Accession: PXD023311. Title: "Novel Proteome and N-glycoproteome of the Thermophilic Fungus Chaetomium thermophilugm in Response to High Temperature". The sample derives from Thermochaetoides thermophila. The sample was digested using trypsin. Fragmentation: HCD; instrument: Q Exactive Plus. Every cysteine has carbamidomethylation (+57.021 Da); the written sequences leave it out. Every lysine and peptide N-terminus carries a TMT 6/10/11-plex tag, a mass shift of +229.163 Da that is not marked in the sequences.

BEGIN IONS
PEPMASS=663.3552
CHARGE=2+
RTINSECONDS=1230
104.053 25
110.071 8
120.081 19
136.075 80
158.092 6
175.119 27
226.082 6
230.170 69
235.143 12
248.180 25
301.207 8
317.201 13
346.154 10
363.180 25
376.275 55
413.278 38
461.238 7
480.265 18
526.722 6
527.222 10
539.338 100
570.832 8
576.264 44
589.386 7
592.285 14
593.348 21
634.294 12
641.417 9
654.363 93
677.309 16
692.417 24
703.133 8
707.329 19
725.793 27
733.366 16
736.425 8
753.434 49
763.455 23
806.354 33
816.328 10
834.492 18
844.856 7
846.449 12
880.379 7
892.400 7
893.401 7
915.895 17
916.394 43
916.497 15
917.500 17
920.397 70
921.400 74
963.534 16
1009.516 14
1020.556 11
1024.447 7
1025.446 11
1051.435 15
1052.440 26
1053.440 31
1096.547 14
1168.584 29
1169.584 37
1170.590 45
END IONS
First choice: SYIVAAEGMR, 99%
Modifications: only the fixed ones
Chemical formula: C55[13C]4H97N14[15N]O17S
Monoisotopic mass: 1324.7012 Da
Precursor mass error: -4.0 ppm
Share of listed intensity explained: 28%
Backbone bonds with an ion: 9 of 9
Protein match: Large ribosomal subunit protein uL2m (CTHT_0009980, G0S0G9)
Measured neutral mass: 1324.696 Da
Assigned peaks: 136.075 imm(Y), 230.170 tag ion, 175.119 y1, 363.180 y3, 104.053 imm(M), 692.417 b4, 763.455 b5, 593.348 b3, 834.492 b6, 480.265 b2, 963.534 b7, 733.366 y7, 1009.516 y9, 317.201 b1, 634.294 y6, 846.449 y8, 1020.556 b8, 346.154 y3-NH3, 158.092 y1-NH3